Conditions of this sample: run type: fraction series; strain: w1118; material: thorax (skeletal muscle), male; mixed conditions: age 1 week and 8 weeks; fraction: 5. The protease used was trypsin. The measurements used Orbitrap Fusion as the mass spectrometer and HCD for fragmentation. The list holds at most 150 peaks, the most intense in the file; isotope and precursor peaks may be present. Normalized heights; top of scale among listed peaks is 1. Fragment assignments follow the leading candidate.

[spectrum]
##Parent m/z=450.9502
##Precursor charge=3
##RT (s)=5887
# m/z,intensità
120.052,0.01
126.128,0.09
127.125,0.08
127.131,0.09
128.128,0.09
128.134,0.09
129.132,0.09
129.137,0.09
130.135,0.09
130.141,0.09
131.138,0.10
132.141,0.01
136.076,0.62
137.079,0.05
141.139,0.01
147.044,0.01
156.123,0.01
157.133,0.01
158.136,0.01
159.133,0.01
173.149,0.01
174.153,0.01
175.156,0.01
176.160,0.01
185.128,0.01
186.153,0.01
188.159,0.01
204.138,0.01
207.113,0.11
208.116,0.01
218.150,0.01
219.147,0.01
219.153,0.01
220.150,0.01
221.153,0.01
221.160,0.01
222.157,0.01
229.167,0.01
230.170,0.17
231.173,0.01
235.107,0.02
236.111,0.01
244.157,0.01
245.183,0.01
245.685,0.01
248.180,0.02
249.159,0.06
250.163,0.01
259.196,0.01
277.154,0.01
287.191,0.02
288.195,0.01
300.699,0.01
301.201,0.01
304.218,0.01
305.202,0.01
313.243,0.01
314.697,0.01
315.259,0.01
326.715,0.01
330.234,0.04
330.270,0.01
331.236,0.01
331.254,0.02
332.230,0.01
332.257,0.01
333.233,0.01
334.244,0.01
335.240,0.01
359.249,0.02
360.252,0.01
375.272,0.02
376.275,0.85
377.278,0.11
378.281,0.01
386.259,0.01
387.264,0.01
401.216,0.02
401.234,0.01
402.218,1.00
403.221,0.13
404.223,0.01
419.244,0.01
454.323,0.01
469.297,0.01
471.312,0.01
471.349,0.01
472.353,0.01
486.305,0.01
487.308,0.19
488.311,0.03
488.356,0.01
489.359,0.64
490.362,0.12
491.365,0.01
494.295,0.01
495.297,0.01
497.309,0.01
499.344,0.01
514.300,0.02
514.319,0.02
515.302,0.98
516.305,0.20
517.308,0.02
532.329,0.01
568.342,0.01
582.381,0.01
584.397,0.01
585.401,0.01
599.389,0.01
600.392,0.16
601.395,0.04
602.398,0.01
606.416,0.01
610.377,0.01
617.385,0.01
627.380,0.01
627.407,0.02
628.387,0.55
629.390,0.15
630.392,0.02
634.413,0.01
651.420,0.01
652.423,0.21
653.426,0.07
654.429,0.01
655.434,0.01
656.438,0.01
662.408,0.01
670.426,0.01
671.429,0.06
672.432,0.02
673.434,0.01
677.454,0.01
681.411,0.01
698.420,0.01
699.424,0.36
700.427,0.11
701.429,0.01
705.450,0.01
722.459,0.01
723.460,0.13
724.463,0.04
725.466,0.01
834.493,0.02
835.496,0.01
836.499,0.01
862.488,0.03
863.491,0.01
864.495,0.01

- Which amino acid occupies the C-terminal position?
  K = lysine.

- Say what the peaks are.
  376.275 y(1) +K[+229.1629], 489.359 y(2) +L, 245.183 y(2)++, 652.423 y(3) +Y, 326.715 y(3)++, 723.460 y(4) +A, 287.191 b(1) +[+229.1629]-G, 402.218 b(2) +D, 515.302 b(3) +L, 628.387 b(4) +I, 699.424 b(5) +A, 862.488 b(6) +Y, 359.249 y(1)-NH3, 471.349 y(2)-H2O, 634.413 y(3)-H2O, 705.450 y(4)-H2O, 610.377 b(4)-H2O, 681.411 b(5)-H2O, 259.196 a(1), 487.308 a(3), 600.392 a(4), 671.429 a(5), 834.493 a(6), 157.133 internal IA-CO, 185.128 internal IA, 207.113 internal AY-CO, 235.107 internal AY, 249.159 internal YL-CO, 277.154 internal YL, 136.076 Y immonium, 230.170 whole tag, 126.128 reporter, 127.125 reporter, 127.131 reporter, 128.128 reporter, 128.134 reporter, 129.132 reporter, 129.137 reporter, 130.135 reporter, 130.141 reporter, 131.138 reporter, 132.141 reporter M+1, 137.079 Y immonium M+1, 208.116 internal AY-CO M+1, 231.173 whole tag M+1, 236.111 internal AY M+1, 245.685 y(2)++ M+1, 250.163 internal YL-CO M+1, 288.195 b(1) M+1, 360.252 y(1)-NH3 M+1, 377.278 y(1) M+1, 378.281 y(1) M+2, 403.221 b(2) M+1, 404.223 b(2) M+2, 472.353 y(2)-H2O M+1, 488.311 a(3) M+1, 490.362 y(2) M+1, 491.365 y(2) M+2, 516.305 b(3) M+1, 517.308 b(3) M+2, 601.395 a(4) M+1, 602.398 a(4) M+2, 629.390 b(4) M+1, 630.392 b(4) M+2, 653.426 y(3) M+1, 654.429 y(3) M+2, 672.432 a(5) M+1, 673.434 a(5) M+2, 700.427 b(5) M+1, 701.429 b(5) M+2, 724.463 y(4) M+1, 725.466 y(4) M+2, 835.496 a(6) M+1, 836.499 a(6) M+2, 863.491 b(6) M+1, 864.495 b(6) M+2

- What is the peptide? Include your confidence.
    [+229.1629]-GDLIAYLK[+229.1629] - very strong, 99%

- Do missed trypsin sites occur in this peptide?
  Missed sites: 0.

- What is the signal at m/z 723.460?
  The signal at m/z 723.460 is annotated y(4): the last 4 residues (AYLK), charge 1+.

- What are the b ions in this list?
  b1, b2, b3, b4, b5 and b6.

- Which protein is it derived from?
  Cytochrome c-2 (Cyt-c-p, P84029), residues 97 to 104.